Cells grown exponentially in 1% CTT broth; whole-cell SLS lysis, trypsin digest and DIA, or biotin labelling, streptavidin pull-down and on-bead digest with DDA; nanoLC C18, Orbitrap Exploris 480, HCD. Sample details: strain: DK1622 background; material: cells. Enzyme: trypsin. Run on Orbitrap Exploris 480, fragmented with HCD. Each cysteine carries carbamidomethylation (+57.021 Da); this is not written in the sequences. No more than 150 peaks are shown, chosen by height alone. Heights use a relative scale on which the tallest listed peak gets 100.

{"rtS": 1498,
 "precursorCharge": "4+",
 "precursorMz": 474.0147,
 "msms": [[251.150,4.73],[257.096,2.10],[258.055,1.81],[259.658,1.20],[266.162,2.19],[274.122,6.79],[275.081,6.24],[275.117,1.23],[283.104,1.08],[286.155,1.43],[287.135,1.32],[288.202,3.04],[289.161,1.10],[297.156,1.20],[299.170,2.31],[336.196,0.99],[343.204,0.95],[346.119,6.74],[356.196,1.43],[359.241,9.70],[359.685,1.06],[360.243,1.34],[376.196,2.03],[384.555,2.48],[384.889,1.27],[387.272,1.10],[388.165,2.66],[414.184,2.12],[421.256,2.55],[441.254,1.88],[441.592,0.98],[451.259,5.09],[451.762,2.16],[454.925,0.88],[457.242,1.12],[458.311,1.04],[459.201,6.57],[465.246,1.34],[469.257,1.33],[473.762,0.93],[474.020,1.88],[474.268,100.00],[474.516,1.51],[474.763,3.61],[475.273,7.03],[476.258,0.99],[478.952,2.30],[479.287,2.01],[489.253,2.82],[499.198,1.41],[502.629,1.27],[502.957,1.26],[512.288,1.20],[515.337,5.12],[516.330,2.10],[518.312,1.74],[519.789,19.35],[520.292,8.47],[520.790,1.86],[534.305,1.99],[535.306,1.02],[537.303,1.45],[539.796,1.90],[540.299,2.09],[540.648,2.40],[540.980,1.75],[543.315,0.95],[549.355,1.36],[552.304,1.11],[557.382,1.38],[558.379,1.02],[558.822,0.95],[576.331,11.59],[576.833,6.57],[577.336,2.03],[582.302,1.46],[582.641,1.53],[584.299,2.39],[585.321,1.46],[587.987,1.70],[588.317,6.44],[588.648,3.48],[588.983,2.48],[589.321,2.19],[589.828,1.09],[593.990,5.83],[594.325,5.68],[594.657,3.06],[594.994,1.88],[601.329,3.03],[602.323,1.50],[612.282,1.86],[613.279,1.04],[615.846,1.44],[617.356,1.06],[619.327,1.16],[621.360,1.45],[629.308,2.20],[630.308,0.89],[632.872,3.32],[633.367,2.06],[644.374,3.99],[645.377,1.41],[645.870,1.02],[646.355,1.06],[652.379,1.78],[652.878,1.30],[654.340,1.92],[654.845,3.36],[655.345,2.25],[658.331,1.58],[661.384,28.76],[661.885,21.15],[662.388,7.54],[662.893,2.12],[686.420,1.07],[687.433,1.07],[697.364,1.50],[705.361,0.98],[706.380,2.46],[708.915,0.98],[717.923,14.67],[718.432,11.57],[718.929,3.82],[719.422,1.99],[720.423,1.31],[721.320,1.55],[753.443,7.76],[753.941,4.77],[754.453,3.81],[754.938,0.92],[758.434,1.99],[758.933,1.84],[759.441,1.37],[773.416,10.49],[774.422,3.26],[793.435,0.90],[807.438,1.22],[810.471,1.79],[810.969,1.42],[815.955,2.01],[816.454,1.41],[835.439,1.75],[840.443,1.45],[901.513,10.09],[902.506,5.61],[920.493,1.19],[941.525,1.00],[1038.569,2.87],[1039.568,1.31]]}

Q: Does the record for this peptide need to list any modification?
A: No modification to report.

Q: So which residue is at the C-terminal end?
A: It is arginine (R).

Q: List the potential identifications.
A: LCNALGILHKEEGVALR
Confidence: 0.99

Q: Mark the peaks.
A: 251.15 [internal LH], 266.16 [internal HK], 274.12 [b2], 275.08 [internal CN], 288.20 [y2], 299.17 [internal NAL], 346.12 [internal CNA], 359.24 [y3], 360.24 [y3 13C], 384.56 [y10^3], 384.89 [y10^3 13C], 388.17 [b3], 421.26 [internal GILH], 441.25 [y12^3], 441.59 [y12^3 13C], 451.26 [y8^2], 451.76 [y8^2 13C], 458.31 [y4], 459.20 [b4], 478.95 [y13^3], 479.29 [y13^3 13C], 502.63 [y14^3], 519.79 [y9^2], 520.29 [y9^2 13C], 520.79 [y9^2 13C2], 540.65 [y15^3], 540.98 [y15^3 13C], 552.30 [b10-17^2], 576.33 [y10^2], 576.83 [y10^2 13C], 577.34 [y10^2 13C2], 593.99 [y16^3], 594.33 [y16^3 13C], 594.66 [y16^3 13C2], 594.99 [y16^3 13C3], 612.28 [b6-17], 629.31 [b6], 630.31 [b6 13C], 632.87 [y11^2], 644.37 [y6], 645.38 [y6 13C], 652.38 [y12-18^2], 652.88 [y12-18^2 13C], 661.38 [y12^2], 661.89 [y12^2 13C], 662.39 [y12^2 13C2], 662.89 [y12^2 13C3], 708.92 [y13-18^2], 717.92 [y13^2], 753.44 [y14^2], 753.94 [y14^2 13C], 773.42 [y7], 774.42 [y7 13C], 810.47 [y15^2], 810.97 [y15^2 13C], 901.51 [y8], 1038.57 [y9], 1039.57 [y9 13C]

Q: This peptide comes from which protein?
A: Alkyl hydroperoxide reductase C (ahpC, Q1DC07), residues 108 to 124.

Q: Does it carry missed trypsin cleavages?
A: The chain stayed uncut after K10, which makes 1.

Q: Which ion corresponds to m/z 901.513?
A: It is y8 at m/z 901.513: the last 8 residues (KEEGVALR), charge 1+.